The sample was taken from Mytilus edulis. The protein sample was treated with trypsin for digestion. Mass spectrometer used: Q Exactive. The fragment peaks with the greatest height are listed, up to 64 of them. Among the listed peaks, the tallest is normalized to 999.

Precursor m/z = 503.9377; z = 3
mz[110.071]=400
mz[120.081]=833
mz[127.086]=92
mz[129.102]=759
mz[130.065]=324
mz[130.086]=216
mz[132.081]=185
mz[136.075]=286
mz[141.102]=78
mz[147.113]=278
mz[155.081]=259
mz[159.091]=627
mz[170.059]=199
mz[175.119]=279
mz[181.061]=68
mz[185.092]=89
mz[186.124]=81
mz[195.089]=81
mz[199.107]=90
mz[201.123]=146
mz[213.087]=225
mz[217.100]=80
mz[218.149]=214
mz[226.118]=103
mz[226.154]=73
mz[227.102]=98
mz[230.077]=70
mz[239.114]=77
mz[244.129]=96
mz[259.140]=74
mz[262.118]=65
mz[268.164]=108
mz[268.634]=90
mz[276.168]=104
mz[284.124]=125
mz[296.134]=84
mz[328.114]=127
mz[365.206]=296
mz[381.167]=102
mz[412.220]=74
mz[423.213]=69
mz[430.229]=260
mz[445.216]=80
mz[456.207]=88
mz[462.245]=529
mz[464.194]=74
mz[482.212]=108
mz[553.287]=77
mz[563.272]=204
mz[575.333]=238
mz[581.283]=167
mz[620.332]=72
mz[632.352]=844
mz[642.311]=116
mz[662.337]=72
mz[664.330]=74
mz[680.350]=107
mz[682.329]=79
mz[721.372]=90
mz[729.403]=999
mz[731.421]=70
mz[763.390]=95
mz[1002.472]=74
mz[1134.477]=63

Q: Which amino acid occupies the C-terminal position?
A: Arginine, R.

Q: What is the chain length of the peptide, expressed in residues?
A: Number of residues: 13.

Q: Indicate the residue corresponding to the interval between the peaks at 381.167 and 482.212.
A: The two peaks differ by 101.045; this matches threonine (T), residue mass 101.048.

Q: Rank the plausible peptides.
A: WGHTVVTPGIWTR
Confidence: 99%

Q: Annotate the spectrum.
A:
110.071  imm. H
127.086  internal-PG-CO
155.081  internal-PG
159.091  imm. W
175.119  y1
195.089  internal-GH
199.107  internal-TP
201.123  internal-TV
239.114  internal-HT
259.140  y2-NH3
268.164  internal-PGI
276.168  y2
296.134  internal-GHT
365.206  y6++
381.167  b3
445.216  y3-NH3
462.245  y3
482.212  b4
553.287  a5
563.272  b5-H2O
575.333  y4
581.283  b5
632.352  y5
662.337  b6-H2O
680.350  b6
729.403  y6
763.390  b7-H2O

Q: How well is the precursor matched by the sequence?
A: That is an error of +1.6 ppm, since the calculated m/z is 503.9369.

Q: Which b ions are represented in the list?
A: b3, b4, b5 and b6.